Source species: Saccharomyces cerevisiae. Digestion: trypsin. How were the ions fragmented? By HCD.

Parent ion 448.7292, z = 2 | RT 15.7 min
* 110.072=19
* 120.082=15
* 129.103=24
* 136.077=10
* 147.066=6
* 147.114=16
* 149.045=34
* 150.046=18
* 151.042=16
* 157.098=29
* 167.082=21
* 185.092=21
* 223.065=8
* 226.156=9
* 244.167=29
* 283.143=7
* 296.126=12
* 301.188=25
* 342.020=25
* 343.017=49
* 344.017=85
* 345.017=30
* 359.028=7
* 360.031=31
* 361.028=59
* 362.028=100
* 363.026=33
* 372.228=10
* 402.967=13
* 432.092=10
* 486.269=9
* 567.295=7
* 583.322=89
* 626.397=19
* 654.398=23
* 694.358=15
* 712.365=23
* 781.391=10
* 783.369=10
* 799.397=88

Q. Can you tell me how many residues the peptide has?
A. Residues: 9.

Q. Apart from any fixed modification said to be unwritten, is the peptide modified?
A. Modifications to report: none.

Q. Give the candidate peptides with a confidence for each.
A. {"PSEPNAGPK": "99%"}

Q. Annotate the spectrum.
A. 147.114 [y1]; 244.167 [y2]; 301.188 [y3]; 372.228 [y4]; 486.269 [y5]; 583.322 [y6]; 712.365 [y7]; 799.397 [y8]; 185.092 [b2]; 129.103 [y1-H2O]; 226.156 [y2-H2O]; 694.358 [y7-H2O]; 781.391 [y8-H2O]; 167.082 [b2-H2O]; 296.126 [b3-H2O]; 157.098 [a2]; 283.143 [PNA internal]

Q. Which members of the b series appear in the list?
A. b2.

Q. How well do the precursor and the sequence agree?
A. Using the theoretical m/z of 448.7272, one obtains an error of +4.3 ppm.

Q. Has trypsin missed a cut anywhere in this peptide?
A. Zero missed sites.

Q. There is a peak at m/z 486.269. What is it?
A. You are looking at y5 at m/z 486.269, which corresponds to the last 5 residues (NAGPK), charge 1+.